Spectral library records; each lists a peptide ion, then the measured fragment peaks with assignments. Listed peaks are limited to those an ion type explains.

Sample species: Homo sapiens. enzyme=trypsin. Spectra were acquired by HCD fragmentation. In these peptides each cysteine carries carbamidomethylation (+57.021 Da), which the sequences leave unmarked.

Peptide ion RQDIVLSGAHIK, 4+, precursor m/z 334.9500
[
    110.072  16 (imm. H)
    112.087  4 (imm. R-NH3)
    129.103  18 (y1-H2O)
    130.087  12 (y1-NH3)
    147.113  25 (y1)
    257.172  3 (a2)
    260.198  5 (y2)
    266.125  9 (int. GAH)
    268.140  2 (b2-NH3)
    285.167  13 (b2)
    322.188  3 (int. AHI)
    353.157  20 (int. SGAH)
    379.210  2 (int. GAHI)
    382.184  3 (b3-H2O)
    383.167  8 (b3-NH3)
    397.257  6 (y3)
    400.194  100 (b3)
    468.293  3 (y4)
    485.286  2 (a4)
    513.279  30 (b4)
    525.315  16 (y5)
    612.347  47 (b5)
    725.436  5 (b6)
]
How sure: 0.99

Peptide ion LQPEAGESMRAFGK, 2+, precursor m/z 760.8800
[
    129.102  4 (y1-H2O)
    147.113  4 (y1)
    199.107  12 (int. PE-CO)
    204.135  6 (y2)
    225.123  21 (b2-NH3)
    227.102  31 (int. PE)
    242.149  30 (b2)
    298.141  8 (int. PEA)
    527.257  11 (y10 2+)
    591.784  7 (y11 2+)
    640.306  100 (y12 2+)
    796.408  11 (y7)
    982.474  33 (y9)
    1053.511  47 (y10)
    1279.607  89 (y12)
]
How sure: 0.99

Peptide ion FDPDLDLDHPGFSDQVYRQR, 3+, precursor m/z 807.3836
[
    110.072  48 (imm. H)
    120.081  26 (imm. F)
    175.120  26 (y1)
    185.093  11 (int. DP-CO)
    213.088  38 (int. DP)
    235.108  11 (a2)
    263.103  13 (b2)
    326.172  9 (int. PDL)
    328.114  9 (int. DPD)
    425.241  21 (y6 2+)
    441.200  23 (int. DPDL)
    554.284  4 (int. PDLDL)
    628.316  5 (y10 2+)
    676.841  62 (y11 2+)
    687.668  4 (y17 3+)
    720.018  100 (y18 3+)
    736.368  13 (y12-H2O 2+)
    745.371  100 (y12 2+)
    802.885  30 (y13 2+)
    849.475  3 (y6)
    859.425  25 (y14 2+)
    859.927  29 (y14 2+ M+1)
    908.426  5 (y15-NH3 2+)
    916.939  41 (y15 2+)
    973.481  32 (y16 2+)
    1031.003  23 (y17 2+)
    1079.527  29 (y18 2+)
]
How sure: 0.99

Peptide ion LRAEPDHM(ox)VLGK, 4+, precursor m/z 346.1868
[
    110.072  62 (imm. H)
    112.087  10 (imm. R-NH3)
    129.103  100 (y1-H2O)
    130.087  41 (y1-NH3)
    147.113  46 (y1)
    186.124  20 (y2-H2O)
    187.108  12 (y2-NH3)
    204.135  82 (y2)
    253.166  90 (b2-NH3)
    270.193  61 (b2)
    313.235  20 (a3)
    317.219  23 (y3)
    341.230  32 (b3)
    350.146  11 (int. PDH)
    357.188  26 (int. RAE)
    416.287  8 (y4)
    442.278  19 (a4)
    470.273  22 (b4)
    497.179  8 (int. PDHM(ox))
    499.196  6 (int. DHM(ox)V)
    499.326  13 (y5-CH4SO)
    596.249  9 (int. PDHM(ox)V)
    636.382  9 (y6-CH4SO)
    682.355  7 (b6)
    700.386  7 (y6)
    751.414  8 (y7-CH4SO)
]
How sure: 0.99

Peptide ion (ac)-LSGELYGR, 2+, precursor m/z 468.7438
[
    128.108  79 (a1)
    136.076  7 (imm. Y)
    158.093  3 (y1-NH3)
    175.119  11 (y1)
    187.072  3 (int. GE)
    215.115  2 (y2-NH3)
    215.140  23 (a2)
    225.124  11 (b2-H2O)
    232.141  8 (y2)
    243.135  11 (b2)
    274.104  5 (int. SGE)
    282.146  4 (b3-H2O)
    300.156  6 (b3)
    378.178  6 (y3-NH3)
    395.204  20 (y3)
    429.200  6 (b4)
    508.290  33 (y4)
    619.317  2 (y5-H2O)
    637.333  12 (y5)
    694.354  100 (y6)
    763.376  8 (y7-H2O)
    781.386  86 (y7)
]
How sure: 0.99